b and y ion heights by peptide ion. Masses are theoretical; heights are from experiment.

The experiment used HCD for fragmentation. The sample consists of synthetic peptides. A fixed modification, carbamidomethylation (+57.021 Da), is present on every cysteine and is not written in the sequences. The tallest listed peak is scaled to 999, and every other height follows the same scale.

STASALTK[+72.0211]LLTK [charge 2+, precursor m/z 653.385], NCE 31
147.11 720 y1
189.09 656 b2
248.16 677 y2
260.12 358 b3
347.16 199 b4
361.24 401 y3
388.25 83 y6^2
416.72 43 b8^2
418.19 126 b5
444.79 27 y7^2
474.33 305 y4
531.28 133 b6
674.44 467 y5
775.49 999 y6
832.44 32 b8
888.58 638 y7
945.53 60 b9
959.61 819 y8
1046.65 634 y9
1058.61 31 b10
1117.68 305 y10

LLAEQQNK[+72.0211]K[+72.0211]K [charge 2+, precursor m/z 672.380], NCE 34
147.11 188 y1
227.18 726 b2
298.21 182 b3
347.23 299 y2
427.26 49 b4
459.26 49 y6^2
547.34 204 y3
559.30 23 y8^2
661.39 350 y4
789.45 288 y5
917.51 341 y6
1046.55 389 y7
1117.58 999 y8
1230.67 117 y9

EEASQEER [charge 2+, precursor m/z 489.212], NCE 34
175.12 999 y1
259.09 112 b2
304.16 156 y2
330.13 174 b3
417.16 687 b4

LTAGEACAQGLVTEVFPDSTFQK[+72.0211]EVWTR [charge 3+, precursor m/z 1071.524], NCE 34
175.12 945 y1
276.17 446 y2
462.25 680 y3
561.31 484 y4
690.36 272 y5
890.47 428 y6
1018.53 339 y7
1353.68 284 y10
1468.71 262 y11
1565.76 999 y12

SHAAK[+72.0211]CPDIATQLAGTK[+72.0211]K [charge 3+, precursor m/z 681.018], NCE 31
147.11 206 y1
225.10 365 b2
284.15 193 b5^2
288.67 19 y5^2
296.14 250 b3
345.21 25 y6^2
347.23 314 y2
367.17 149 b4
448.28 194 y3
505.30 635 y4
567.29 644 b5
576.34 999 y5
657.87 11 y12^2
676.82 36 b12^2
689.42 591 y6
727.32 81 b6
737.88 9 y13^2
817.48 282 y7
837.94 35 y14^2
918.53 423 y8
989.56 552 y9
1102.65 102 y10
1217.67 14 y11
1314.73 28 y12